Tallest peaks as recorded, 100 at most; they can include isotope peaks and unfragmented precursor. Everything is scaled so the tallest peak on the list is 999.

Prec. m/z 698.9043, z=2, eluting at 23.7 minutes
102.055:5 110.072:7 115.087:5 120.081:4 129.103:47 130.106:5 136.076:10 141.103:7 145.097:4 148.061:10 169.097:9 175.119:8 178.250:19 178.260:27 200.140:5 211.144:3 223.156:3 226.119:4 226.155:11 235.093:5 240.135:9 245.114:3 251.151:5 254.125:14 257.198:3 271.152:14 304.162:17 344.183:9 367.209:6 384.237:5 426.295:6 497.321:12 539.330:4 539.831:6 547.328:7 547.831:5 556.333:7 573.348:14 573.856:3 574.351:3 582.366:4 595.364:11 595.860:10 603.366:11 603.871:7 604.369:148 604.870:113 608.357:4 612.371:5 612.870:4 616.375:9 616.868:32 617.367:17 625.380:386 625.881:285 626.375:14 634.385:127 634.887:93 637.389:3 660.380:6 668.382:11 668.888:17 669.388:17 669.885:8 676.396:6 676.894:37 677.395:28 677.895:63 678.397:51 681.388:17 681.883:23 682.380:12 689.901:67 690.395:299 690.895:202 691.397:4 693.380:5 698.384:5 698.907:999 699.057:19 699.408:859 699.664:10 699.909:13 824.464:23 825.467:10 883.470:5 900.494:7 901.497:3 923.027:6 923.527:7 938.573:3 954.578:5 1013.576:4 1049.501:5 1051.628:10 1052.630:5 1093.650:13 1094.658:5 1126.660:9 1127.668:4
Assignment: NRLIPTELRRE
Estimated confidence: very strong
Modified residues: none | Monoisotopic mass: 1395.7946 Da | Precursor mass error: -0.4 ppm | Explained intensity: 75% | Protein: U3 small nucleolar ribonucleoprotein protein IMP4 (IMP4, Q96G21) | Species: Homo sapiens | Measured neutral mass: 1395.794 Da
Labelled peaks: 148.061: y1, 304.162: y2, 573.348: y4, 900.494: y7, 1013.576: y8, 1126.660: y9, 271.152: b2, 384.237: b3, 497.321: b4, 824.464: b7, 1093.650: b9, 547.328: b9++, 625.380: b10++, 883.470: y7-NH3, 254.125: b2-NH3, 367.209: b3-NH3, 616.375: b10-H2O++, 616.868: b10-NH3++, 689.901: precursor-H2O++, 690.395: precursor-NH3++, 698.907: precursor++, 211.144: IP internal, 344.183: TEL internal, 426.295: LRR internal, 102.055: imm. E, 547.831: b9++ iso1, 574.351: y4 iso1, 617.367: b10-NH3++ iso1, 625.881: b10++ iso1, 690.895: precursor-NH3++ iso1, 691.397: precursor-NH3++ iso2, 699.408: precursor++ iso1, 699.909: precursor++ iso2, 825.467: b7 iso1, 901.497: y7 iso1, 1094.658: b9 iso1, 1127.668: y9 iso1

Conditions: The biological source of the sample is Homo sapiens. Conditions of this sample: material: cell lysate affinity pull-down; extract: anti-HA pull-down. Enzyme: Glu-C. These are HCD spectra acquired on Orbitrap Fusion Lumos.